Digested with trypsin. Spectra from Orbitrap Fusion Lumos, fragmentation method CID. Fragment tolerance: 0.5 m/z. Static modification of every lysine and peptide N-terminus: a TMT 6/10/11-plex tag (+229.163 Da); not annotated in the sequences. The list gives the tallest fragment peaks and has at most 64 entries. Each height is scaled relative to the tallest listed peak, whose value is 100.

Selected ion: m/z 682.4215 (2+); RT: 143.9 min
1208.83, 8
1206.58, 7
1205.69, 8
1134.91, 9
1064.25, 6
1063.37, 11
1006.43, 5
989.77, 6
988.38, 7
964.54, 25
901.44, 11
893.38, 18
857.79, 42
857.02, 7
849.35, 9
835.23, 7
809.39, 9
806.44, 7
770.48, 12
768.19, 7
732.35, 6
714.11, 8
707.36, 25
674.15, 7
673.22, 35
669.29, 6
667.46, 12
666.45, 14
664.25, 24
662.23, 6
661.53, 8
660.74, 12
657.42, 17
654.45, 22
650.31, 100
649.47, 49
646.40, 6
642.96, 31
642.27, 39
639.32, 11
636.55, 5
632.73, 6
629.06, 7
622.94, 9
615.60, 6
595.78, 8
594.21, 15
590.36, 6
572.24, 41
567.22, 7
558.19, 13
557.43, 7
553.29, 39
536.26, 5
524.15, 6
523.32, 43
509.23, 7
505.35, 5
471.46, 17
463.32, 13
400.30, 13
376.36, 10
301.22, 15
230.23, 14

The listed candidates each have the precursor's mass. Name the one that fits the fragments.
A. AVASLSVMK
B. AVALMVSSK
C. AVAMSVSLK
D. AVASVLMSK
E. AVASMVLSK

AVASVLMSK, labeled D. b and y ions matched to peaks: 11 for A, 11 for B, 8 for C, 16 for D and 12 for E.

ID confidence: 99%
Assigned peaks:
| m/z | ion |
|---|---|
| 376.36 | y1 |
| 463.32 | y2 |
| 594.21 | y3 |
| 707.36 | y4 |
| 806.44 | y5 |
| 893.38 | y6 |
| 964.54 | y7 |
| 301.22 | b1 |
| 400.30 | b2 |
| 471.46 | b3 |
| 558.19 | b4 |
| 657.42 | b5 |
| 770.48 | b6 |
| 901.44 | b7 |
| 523.32 | y8-H2O(2+) |
| 639.32 | b5-H2O |
| 673.22 | parent-H2O(2+) |